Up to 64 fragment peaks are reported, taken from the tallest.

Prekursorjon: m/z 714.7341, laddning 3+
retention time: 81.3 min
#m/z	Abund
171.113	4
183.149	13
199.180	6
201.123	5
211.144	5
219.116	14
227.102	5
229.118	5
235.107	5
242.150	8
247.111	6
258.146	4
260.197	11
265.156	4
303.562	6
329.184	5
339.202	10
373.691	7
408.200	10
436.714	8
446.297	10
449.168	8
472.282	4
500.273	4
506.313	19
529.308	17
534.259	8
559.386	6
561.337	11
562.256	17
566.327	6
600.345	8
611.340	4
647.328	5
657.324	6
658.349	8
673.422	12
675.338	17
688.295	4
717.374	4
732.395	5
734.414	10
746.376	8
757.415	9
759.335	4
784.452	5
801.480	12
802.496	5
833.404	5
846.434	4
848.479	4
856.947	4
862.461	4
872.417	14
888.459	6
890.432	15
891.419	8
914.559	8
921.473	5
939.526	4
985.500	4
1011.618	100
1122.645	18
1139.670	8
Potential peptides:
1. M[+15.9949]VSDLIASGIQPLQNLSVLK [confident, 99%]
PTMs: oxidation on M1
Calculated mass: 2141.1766 Da
Error: +1.8 ppm
Bonds covered: 15 of 19
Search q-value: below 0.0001
Observed mass: 2141.180 Da
Residues the ladder does not order: M1-V2, S3-D4, S17-V18, L19-K20
Marked peaks: 260.197 is y2, 446.297 is y4, 559.386 is y5, 673.422 is y6, 801.480 is y7, 914.559 is y8, 1011.618 is y9, 506.313 is y9(2+), 1139.670 is y10, 247.111 is b2, 449.168 is b4, 562.256 is b5, 675.338 is b6, 746.376 is b7, 833.404 is b8, 890.432 is b9, 784.452 is y7-17, 1122.645 is y10-17, 561.337 is y10-18(2+), 939.526 is y18-18(2+), 611.340 is b6-64, 657.324 is b6-18, 872.417 is b9-18, 985.500 is b10-18, 219.116 is a2, 534.259 is a5, 171.113 is int GI, 183.149 is int PL-28, 201.123 is int LS, 211.144 is int PL, 229.118 is int DL, 242.150 is int IQ, 258.146 is int SGI, 329.184 is int IASG, 339.202 is int IQP, 566.327 is int PLQNL
Likely also present: ILELNPEDFSVMVEPGVTR, charge 3, m/z 715.70; its peaks: 529.308 is y5, 658.349 is y6, 757.415 is y7, 888.459 is y8

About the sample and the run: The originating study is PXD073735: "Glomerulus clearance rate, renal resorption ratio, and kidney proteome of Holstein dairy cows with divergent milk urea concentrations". Species of origin: Bos taurus. Sample conditions: strain: German Holstein; material: kidney cortex and medulla; medium: total mixed ration, 15% crude protein. Proteolysis: trypsin. Data acquired on Q Exactive HF.